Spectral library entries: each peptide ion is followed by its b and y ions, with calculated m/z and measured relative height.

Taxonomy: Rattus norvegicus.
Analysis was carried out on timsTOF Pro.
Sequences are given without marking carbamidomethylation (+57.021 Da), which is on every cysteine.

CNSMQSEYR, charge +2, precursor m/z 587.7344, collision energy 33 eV
<pre>
275.081  37.9 (b_2)
338.182  61.0 (y_2)
362.113  72.6 (b_3)
467.225  63.1 (y_3)
493.153  38.9 (b_4)
554.257  46.3 (y_4)
682.315  73.7 (y_5)
813.356  100.0 (y_6)
900.388  76.9 (y_7)
1014.431  9.5 (y_8)
</pre>

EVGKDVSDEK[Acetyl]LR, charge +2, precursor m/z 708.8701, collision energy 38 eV
<pre>
288.203  48.6 (y_2)
414.235  61.7 (b_4)
458.309  85.1 (y_3)
529.262  89.7 (b_5)
587.351  55.1 (y_4)
628.330  40.2 (b_6)
702.378  70.1 (y_5)
789.410  76.6 (y_6)
830.389  61.7 (b_8)
888.479  100.0 (y_7)
1003.505  82.2 (y_8)
1131.600  48.6 (y_9)
1188.622  69.1 (y_10)
</pre>

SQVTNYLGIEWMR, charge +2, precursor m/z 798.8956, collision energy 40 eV
<pre>
216.098  20.1 (b_2)
306.159  11.0 (y_2)
315.166  25.8 (b_3)
416.214  13.9 (b_4)
492.239  27.5 (y_3)
530.257  17.1 (b_5)
621.281  49.5 (y_4)
693.320  25.1 (b_6)
734.365  13.6 (y_5)
791.387  100.0 (y_6)
806.404  11.7 (b_7)
863.426  6.1 (b_8)
904.471  71.3 (y_7)
976.510  7.2 (b_9)
1067.534  33.4 (y_8)
1105.552  2.3 (b_10)
1181.577  20.0 (y_9)
1282.625  29.1 (y_10)
1291.632  1.3 (b_11)
1381.693  8.6 (y_11)
1422.672  1.1 (b_12)
</pre>

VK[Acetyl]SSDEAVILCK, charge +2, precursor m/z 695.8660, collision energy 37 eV
<pre>
270.181  31.1 (b_2)
307.143  29.5 (y_2)
357.213  34.2 (b_3)
420.228  45.8 (y_3)
444.245  46.9 (b_4)
533.312  100.0 (y_4)
632.380  40.5 (y_5)
688.315  32.6 (b_6)
703.417  24.7 (y_6)
759.352  26.8 (b_7)
832.460  53.7 (y_7)
858.420  27.4 (b_8)
947.487  6.3 (y_8)
971.504  35.8 (b_9)
1034.519  41.6 (y_9)
1121.551  74.8 (y_10)
</pre>

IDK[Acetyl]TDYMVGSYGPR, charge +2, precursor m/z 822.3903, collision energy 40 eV
<pre>
229.118  10.6 (b_2)
272.172  10.6 (y_2)
329.193  17.2 (y_3)
399.224  36.3 (b_3)
492.257  16.1 (y_4)
500.271  35.7 (b_4)
579.289  27.9 (y_5)
615.298  19.9 (b_5)
636.310  100.0 (y_6)
735.378  63.5 (y_7)
778.362  33.3 (b_6)
866.419  37.8 (y_8)
909.402  19.7 (b_7)
1008.471  14.9 (b_8)
1029.482  21.3 (y_9)
1065.492  8.9 (b_9)
1144.509  29.9 (y_10)
1152.524  1.2 (b_10)
1245.557  20.3 (y_11)
1415.662  4.8 (y_12)
</pre>

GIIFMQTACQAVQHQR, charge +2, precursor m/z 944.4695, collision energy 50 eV
<pre>
284.197  83.7 (b_3)
431.265  100.0 (b_4)
667.363  27.2 (y_5)
738.401  35.9 (y_6)
866.459  63.0 (y_7)
1026.490  29.3 (y_8)
1097.527  22.8 (y_9)
1198.575  44.6 (y_10)
1326.633  9.8 (y_11)
</pre>

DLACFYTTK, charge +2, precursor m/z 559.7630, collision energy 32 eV
<pre>
229.118  33.5 (b_2)
300.155  32.4 (b_3)
349.208  30.2 (y_3)
512.271  45.6 (y_4)
607.254  45.6 (b_5)
659.340  100.0 (y_5)
819.371  96.1 (y_6)
871.365  18.1 (b_7)
890.408  43.9 (y_7)
</pre>

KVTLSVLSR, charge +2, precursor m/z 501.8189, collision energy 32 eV
<pre>
228.171  23.9 (b_2)
329.218  15.5 (b_3)
375.235  26.5 (y_3)
442.302  12.9 (b_4)
474.303  2.4 (y_4)
529.334  5.5 (b_5)
561.336  35.2 (y_5)
674.420  15.0 (y_6)
775.467  100.0 (y_7)
828.519  18.1 (b_8)
874.536  38.3 (y_8)
</pre>

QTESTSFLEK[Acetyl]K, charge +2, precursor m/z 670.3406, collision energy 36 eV
<pre>
230.114  41.6 (b_2)
317.218  92.4 (y_2)
359.156  26.8 (b_3)
446.188  36.0 (b_4)
446.261  59.2 (y_3)
559.345  56.4 (y_4)
634.268  36.0 (b_6)
706.413  48.0 (y_5)
781.336  25.6 (b_7)
793.445  100.0 (y_6)
894.420  13.2 (b_8)
894.493  60.0 (y_7)
981.525  54.8 (y_8)
1023.463  23.6 (b_9)
1110.568  40.0 (y_9)
1193.568  4.0 (b_10)
1211.615  20.0 (y_10)
</pre>

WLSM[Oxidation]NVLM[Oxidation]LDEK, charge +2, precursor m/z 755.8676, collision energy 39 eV
<pre>
300.171  74.4 (b_2)
391.182  54.5 (y_3)
504.266  58.7 (y_4)
534.238  100.0 (b_4)
651.302  37.2 (y_5)
747.349  66.9 (b_6)
764.386  24.8 (y_6)
863.454  8.3 (y_7)
977.497  51.2 (y_8)
1124.533  38.8 (y_9)
1211.565  20.7 (y_10)
1324.649  29.8 (y_11)
</pre>

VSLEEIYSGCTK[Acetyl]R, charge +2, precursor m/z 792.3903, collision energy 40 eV
<pre>
345.224  36.3 (y_2)
429.234  75.5 (b_4)
446.272  76.3 (y_3)
558.277  78.5 (b_5)
606.303  26.7 (y_4)
663.324  95.6 (y_5)
671.361  46.7 (b_6)
750.356  89.6 (y_6)
834.424  27.4 (b_7)
913.420  100.0 (y_7)
921.456  51.1 (b_8)
1026.504  40.0 (y_8)
1155.546  71.1 (y_9)
1284.589  28.1 (y_10)
1397.673  34.1 (y_11)
</pre>

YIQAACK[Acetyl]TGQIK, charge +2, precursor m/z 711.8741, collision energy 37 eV
<pre>
260.197  34.5 (y_2)
277.155  64.9 (b_2)
405.213  70.2 (b_3)
445.277  41.7 (y_4)
476.250  28.6 (b_4)
546.325  47.6 (y_5)
547.287  36.3 (b_5)
716.430  28.6 (y_6)
876.461  81.5 (y_7)
947.498  67.3 (y_8)
978.471  57.1 (b_8)
1018.535  100.0 (y_9)
1146.594  55.4 (y_10)
1163.551  50.6 (b_10)
1259.678  5.4 (y_11)
</pre>

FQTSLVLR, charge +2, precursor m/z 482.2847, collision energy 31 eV
<pre>
288.203  60.2 (y_2)
377.182  37.7 (b_3)
387.271  64.3 (y_3)
500.355  55.1 (y_4)
587.388  33.7 (y_5)
676.366  87.7 (b_6)
688.435  100.0 (y_6)
789.451  75.5 (b_7)
816.494  42.8 (y_7)
</pre>